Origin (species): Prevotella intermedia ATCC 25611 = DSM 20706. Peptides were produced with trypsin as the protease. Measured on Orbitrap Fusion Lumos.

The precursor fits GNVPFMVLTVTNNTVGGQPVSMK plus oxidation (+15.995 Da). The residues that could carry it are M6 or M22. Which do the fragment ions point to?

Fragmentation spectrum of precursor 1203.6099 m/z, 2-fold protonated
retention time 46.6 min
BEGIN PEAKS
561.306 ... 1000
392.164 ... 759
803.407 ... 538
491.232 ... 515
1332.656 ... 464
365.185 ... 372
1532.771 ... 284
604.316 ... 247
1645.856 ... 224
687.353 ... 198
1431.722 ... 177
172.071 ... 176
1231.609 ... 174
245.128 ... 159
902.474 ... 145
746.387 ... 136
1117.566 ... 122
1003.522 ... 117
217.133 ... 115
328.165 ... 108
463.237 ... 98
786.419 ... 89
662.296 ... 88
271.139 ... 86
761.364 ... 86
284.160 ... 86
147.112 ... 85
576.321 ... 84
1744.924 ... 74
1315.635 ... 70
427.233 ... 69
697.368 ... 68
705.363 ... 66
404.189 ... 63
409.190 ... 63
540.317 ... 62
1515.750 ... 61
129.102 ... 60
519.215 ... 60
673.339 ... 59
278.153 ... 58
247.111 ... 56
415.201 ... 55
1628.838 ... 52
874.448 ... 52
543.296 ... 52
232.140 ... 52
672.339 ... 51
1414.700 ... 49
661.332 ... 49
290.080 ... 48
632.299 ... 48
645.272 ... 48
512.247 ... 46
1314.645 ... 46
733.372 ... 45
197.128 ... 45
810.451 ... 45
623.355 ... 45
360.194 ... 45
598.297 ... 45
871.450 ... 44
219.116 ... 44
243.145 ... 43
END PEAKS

Ion(s) y5 at 561.306, y8 at 803.407 and y13 at 1332.656: match for M6, no match for M22. The modification is located at M6, i.e. GNVPFM[+15.9949]VLTVTNNTVGGQPVSMK.

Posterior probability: 99%
Interpreted peaks: 129.102 = y1-H2O; 147.112 = y1; 172.071 = b2; 197.128 = int VP; 217.133 = int PF-CO; 219.116 = int M[+15.9949]V-CO; 243.145 = a3; 245.128 = int PF; 247.111 = int M[+15.9949]V; 271.139 = b3; 278.153 = y2; 284.160 = int PVS; 360.194 = int M[+15.9949]VL; 365.185 = y3; 392.164 = int PFM[+15.9949]; 415.201 = int PVSM; 491.232 = int VPFM[+15.9949]; 543.296 = y5-H2O; 561.306 = y5; 598.297 = b6-CH4SO; 604.316 = int PFM[+15.9949]VL; 645.272 = b6-NH3; 662.296 = b6; 672.339 = y6-NH3; 697.368 = b7-CH4SO; 705.363 = int PFM[+15.9949]VLT; 733.372 = a7; 746.387 = y7; 761.364 = b7; 803.407 = y8; 810.451 = b8-CH4SO; 874.448 = b8; 902.474 = y9; 1003.522 = y10; 1117.566 = y11; 1231.609 = y12; 1314.645 = y13-H2O; 1315.635 = y13-NH3; 1332.656 = y13; 1414.700 = y14-NH3; 1431.722 = y14; 1515.750 = y15-NH3; 1532.771 = y15; 1628.838 = y16-NH3; 1645.856 = y16; 1744.924 = y17